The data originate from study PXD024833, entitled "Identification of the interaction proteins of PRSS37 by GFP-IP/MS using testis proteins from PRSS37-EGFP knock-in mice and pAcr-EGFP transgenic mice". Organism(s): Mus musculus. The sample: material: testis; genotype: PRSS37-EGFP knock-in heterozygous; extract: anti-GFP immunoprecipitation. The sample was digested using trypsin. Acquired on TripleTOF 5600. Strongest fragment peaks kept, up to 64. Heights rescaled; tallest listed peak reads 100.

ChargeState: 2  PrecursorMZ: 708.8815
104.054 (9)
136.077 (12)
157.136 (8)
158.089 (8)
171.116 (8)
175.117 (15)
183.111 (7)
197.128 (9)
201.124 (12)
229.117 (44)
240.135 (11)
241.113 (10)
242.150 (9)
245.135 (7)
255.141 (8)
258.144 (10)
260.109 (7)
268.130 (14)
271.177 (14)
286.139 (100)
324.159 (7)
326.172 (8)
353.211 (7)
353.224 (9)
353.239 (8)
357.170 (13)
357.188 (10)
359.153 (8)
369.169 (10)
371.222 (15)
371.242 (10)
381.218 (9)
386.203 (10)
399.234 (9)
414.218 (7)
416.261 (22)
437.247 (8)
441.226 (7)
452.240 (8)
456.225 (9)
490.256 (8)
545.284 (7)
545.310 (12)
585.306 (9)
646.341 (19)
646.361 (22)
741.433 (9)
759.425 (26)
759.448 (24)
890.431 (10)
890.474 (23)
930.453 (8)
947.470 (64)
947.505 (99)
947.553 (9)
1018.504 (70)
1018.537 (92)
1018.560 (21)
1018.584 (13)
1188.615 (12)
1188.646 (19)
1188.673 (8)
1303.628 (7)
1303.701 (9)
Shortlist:
1. LDGLAGMLTEQLR	99%
Monoisotopic mass: 1415.7442 Da | Cleavages seen: 10 of 12 | Precursor neutral mass: 1415.748 Da | Order taken from the database: L1-D2, Q11-L12
Assigned peaks:
imm M 104.05
y1 175.12
a2 201.12
b2 229.12
internal QL 242.15
a3 258.14
b3-H2O 268.13
y2-NH3 271.18
b3 286.14
internal TEQ 359.15
y6-H2O++ 371.22
b4-H2O 381.22
y3-NH3 399.23
y3 416.26
y4 545.31
y5 646.36
y6-H2O 741.43
y6 759.43
y7 890.47
y8-NH3 930.45
y8 947.51
y9 1018.54
y11 1188.65